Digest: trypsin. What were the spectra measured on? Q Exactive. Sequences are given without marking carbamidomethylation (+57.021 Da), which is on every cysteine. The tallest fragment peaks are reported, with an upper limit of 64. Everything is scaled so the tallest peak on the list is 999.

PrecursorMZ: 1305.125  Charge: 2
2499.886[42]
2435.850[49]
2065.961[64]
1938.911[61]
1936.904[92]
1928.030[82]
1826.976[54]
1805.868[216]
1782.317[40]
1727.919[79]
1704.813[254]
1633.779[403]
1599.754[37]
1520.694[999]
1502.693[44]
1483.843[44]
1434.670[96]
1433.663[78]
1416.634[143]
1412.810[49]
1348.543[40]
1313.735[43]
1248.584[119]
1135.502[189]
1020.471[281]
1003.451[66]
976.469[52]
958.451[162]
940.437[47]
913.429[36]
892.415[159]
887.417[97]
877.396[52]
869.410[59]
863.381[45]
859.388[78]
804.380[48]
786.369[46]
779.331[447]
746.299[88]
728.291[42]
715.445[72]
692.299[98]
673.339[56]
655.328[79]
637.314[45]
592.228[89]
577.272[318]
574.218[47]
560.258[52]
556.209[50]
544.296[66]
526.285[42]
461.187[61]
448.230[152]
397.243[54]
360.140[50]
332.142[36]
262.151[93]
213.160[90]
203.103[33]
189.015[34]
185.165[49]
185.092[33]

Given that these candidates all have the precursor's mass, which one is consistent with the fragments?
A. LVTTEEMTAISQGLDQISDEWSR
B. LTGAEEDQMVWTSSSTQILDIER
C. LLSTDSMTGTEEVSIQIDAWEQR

LVTTEEMTAISQGLDQISDEWSR, option A.

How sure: secure, 99%
Explained peaks:
185.092  TT-H2O internal
185.165  a2
203.103  TT internal
213.160  b2
262.151  y2
332.142  TTE internal
360.140  TEE internal
397.243  b4-H2O
448.230  y3
461.187  TTEE internal
526.285  b5-H2O
544.296  b5
577.272  y4
655.328  b6-H2O
673.339  b6
692.299  y5
779.331  y6
786.369  b7-H2O
804.380  b7
887.417  b8-H2O
892.415  y7
958.451  b9-H2O
976.469  b9
1003.451  y8-NH3
1020.471  y8
1135.502  y9
1248.584  y10
1416.634  y12-NH3
1433.663  y12
1434.670  y12 13C
1502.693  y13-H2O
1520.694  y13
1633.779  y14
1704.813  y15
1805.868  y16
1936.904  y17
2065.961  y18